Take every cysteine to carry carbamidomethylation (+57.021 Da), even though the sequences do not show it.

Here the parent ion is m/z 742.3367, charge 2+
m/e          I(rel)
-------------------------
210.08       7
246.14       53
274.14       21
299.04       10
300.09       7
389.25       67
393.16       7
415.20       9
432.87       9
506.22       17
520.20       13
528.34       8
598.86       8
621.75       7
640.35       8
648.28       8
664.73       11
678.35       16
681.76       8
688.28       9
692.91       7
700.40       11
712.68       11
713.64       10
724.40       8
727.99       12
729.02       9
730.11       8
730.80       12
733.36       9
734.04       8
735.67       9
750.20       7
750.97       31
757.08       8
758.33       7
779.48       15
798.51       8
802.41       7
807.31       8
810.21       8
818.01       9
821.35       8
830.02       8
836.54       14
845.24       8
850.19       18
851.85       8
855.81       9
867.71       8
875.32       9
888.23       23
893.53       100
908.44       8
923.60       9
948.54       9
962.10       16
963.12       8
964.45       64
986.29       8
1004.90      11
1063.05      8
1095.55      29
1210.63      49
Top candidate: CLDMAGGTGDIAFR
Chance of being right: 99%
Mods: only the fixed ones
Formula: C61H98N18O21S2
Precursor mass error: -0.5 ppm
Explained intensity: 51%
Backbone bonds with an ion: 9 of 13
Protein's organism: Caenorhabditis elegans
Precursor neutral mass: 1482.659 Da
Fragment matches:
a2+ 246.14
b2+ 274.14
b3+ 389.25
y3+ 393.16
y4+ 506.22
b4+ 520.20
b6+ 648.28
y6+ 678.35
precursor-H2O++ 733.36
y7+ 779.48
y8+ 836.54
b9-H2O+ 845.24
y9+ 893.53
y10+ 964.45
y11+ 1095.55
y12+ 1210.63

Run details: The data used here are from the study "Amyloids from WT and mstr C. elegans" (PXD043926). The sample is from Caenorhabditis elegans. Sample conditions: strain: N2; genotype: wild type; material: whole worms; time: young adult; extract: amyloid enrichment (water-recovered, NaCl-precipitated insoluble fraction). Proteins were digested with trypsin. The instrument was Orbitrap Fusion Lumos, and the fragmentation method was HCD. Fragment masses are of low resolution, good to about 0.5 m/z.